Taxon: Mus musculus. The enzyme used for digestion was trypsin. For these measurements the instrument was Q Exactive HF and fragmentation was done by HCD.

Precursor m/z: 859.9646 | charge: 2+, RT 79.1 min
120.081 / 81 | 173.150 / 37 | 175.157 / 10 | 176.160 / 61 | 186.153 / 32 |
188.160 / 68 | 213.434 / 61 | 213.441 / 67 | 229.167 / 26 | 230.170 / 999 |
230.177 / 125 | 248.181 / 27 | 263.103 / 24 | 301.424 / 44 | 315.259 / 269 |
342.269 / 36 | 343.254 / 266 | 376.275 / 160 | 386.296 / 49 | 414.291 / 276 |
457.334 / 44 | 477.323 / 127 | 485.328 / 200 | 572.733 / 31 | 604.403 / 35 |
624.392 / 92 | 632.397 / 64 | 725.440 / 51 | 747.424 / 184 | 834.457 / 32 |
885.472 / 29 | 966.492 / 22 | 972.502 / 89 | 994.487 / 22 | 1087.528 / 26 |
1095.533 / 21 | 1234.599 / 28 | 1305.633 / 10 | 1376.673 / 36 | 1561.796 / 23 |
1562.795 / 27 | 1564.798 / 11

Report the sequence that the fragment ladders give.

The precursor sits at m/z 859.9646 with charge 2+, so the neutral mass is 1717.915 Da.

The y ladder begins at 19.018 (water plus a proton) and is read from the C-terminus:
y1 376.275: +357.257 = K(+229.16)
y2 477.323: +101.048 = T
y3 624.392: +147.069 = F
y4 725.440: +101.048 = T
y5 885.472: +160.032 = C(+57.02)
y6 972.502: +87.030 = S
y7 1087.528: +115.026 = D
y8 1234.599: +147.071 = F
y9 1305.633: +71.034 = A
y10 1376.673: +71.040 = A
Intact peptide (MH+) less the final y ion: 342.25 = L/I with the terminal +229.16

b series, read from the N-terminus, beginning at a proton (1.007):
b1 343.254: +342.247 = L/I with the terminal +229.16
b2 414.291: +71.037 = A
b3 485.328: +71.037 = A
b4 632.397: +147.069 = F
b5 747.424: +115.027 = D
b6 834.457: +87.033 = S
b7 994.487: +160.030 = C(+57.02)
b8 1095.533: +101.046 = T
From the final b ion to the full peptide (MH+, water subtracted): 605.38 = residues left unassigned

Record: peptide [+229.1629]-IAAFDSC[+57.0215]TFTK[+229.1629], matched; mass 1717.911 Da, calculated. The mass differences alone cannot distinguish L from I.

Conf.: 99%
Fragment annotation: 120.081 = imm(F), 230.170 = tag ion, 263.103 = int. FD, 315.259 = a1, 343.254 = b1, 376.275 = y1, 386.296 = a2, 414.291 = b2, 457.334 = a3, 477.323 = y2, 485.328 = b3, 604.403 = a4, 624.392 = y3, 632.397 = b4, 725.440 = y4, 747.424 = b5, 834.457 = b6, 885.472 = y5, 966.492 = a7, 972.502 = y6, 994.487 = b7, 1087.528 = y7, 1095.533 = b8, 1234.599 = y8, 1305.633 = y9, 1376.673 = y10